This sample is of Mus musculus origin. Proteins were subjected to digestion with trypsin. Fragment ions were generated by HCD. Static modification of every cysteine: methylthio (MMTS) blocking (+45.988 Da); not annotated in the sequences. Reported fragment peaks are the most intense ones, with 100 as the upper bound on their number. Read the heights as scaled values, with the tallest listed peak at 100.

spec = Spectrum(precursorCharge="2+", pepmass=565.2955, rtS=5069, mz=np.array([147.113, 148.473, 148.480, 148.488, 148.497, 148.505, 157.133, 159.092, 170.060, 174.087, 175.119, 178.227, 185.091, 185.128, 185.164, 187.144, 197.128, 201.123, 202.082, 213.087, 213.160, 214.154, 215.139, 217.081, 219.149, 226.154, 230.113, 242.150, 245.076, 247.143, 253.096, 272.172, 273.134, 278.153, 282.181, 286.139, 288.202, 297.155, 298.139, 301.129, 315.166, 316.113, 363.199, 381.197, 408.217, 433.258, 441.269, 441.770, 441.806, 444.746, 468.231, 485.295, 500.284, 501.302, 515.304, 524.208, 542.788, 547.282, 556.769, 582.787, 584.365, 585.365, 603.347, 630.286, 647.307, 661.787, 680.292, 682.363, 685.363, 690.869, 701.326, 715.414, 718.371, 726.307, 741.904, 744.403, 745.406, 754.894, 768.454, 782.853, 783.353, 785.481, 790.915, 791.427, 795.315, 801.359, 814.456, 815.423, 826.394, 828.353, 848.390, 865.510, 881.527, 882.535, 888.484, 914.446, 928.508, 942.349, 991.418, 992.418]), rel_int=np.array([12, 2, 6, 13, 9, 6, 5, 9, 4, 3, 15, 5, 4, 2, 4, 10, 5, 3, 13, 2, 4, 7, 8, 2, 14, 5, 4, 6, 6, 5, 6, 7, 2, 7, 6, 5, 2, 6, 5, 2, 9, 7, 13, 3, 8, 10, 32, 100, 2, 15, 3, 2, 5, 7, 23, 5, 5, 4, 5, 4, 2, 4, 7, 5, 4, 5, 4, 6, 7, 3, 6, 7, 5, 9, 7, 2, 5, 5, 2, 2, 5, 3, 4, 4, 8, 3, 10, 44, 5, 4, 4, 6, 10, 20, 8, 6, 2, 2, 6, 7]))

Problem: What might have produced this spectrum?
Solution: NSLPDSVQ(deam)IR
Probability correct: 0.95

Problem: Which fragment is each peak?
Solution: 175.119 (y1); 288.202 (y2); 603.347 (y5); 718.371 (y6); 815.423 (y7); 408.217 (y7²⁺); 928.508 (y8); 202.082 (b2); 315.166 (b3); 297.155 (b3-H2O); 298.139 (b3-NH3); 174.087 (a2)

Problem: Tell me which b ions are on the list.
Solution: b2 and b3.

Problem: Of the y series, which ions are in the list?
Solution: y1, y2, y5, y6, y7 and y8.

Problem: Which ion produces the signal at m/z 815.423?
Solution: m/z 815.423 is y7: the last 7 residues (PDSVQIR), charge 1+.